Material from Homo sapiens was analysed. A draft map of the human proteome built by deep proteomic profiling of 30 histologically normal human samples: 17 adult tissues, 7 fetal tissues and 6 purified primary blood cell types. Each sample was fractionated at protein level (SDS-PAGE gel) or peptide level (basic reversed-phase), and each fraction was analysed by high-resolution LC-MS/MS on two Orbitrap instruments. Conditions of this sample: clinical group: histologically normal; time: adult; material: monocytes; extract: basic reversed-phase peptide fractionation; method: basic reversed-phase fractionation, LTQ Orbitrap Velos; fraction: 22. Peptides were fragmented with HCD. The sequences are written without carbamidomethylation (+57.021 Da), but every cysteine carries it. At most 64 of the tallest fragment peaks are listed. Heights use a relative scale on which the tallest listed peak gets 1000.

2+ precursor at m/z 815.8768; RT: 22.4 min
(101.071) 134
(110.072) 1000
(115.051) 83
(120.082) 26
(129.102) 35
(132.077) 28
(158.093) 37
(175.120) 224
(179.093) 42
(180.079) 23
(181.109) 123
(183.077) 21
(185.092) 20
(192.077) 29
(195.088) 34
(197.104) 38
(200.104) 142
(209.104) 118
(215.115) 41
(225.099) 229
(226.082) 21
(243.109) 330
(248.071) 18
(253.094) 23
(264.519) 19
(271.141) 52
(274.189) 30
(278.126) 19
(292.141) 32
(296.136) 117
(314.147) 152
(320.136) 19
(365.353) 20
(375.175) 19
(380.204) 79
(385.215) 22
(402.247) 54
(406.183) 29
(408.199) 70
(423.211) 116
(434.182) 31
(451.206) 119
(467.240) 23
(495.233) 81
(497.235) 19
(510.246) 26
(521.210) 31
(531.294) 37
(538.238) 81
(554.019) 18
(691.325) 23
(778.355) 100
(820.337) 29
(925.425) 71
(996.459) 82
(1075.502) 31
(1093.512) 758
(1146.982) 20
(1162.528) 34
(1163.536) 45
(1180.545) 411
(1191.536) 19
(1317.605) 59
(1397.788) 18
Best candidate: [Carbamyl]-AQAHSPAFSCEQVR [confident]
Modified residues: carbamylation on the N-terminus
Precursor error: +4.4 ppm
Intensity explained: 85%
Organism: Homo sapiens
Precursor neutral mass: 1629.739 Da
Residues whose order the peaks leave open: none
Peak identities: 101.071 -> imm Q | 110.072 -> imm H | 115.051 -> b1 | 120.082 -> imm F | 158.093 -> y1-NH3 | 175.120 -> y1 | 181.109 -> int AH-CO | 185.092 -> int SP | 200.104 -> int QA | 209.104 -> int AH | 215.115 -> a2 | 225.099 -> b2-H2O | 226.082 -> b2-NH3 | 243.109 -> b2 | 248.071 -> int SC | 274.189 -> y2 | 296.136 -> b3-H2O | 314.147 -> b3 | 402.247 -> y3 | 423.211 -> a4 | 434.182 -> b4-NH3 | 451.206 -> b4 | 510.246 -> a5 | 521.210 -> b5-NH3 | 531.294 -> y4 | 538.238 -> b5 | 691.325 -> y5 | 778.355 -> y6 | 925.425 -> y7 | 996.459 -> y8 | 1075.502 -> y9-H2O | 1093.512 -> y9 | 1162.528 -> y10-H2O | 1163.536 -> y10-H2O 13C | 1180.545 -> y10 | 1317.605 -> y11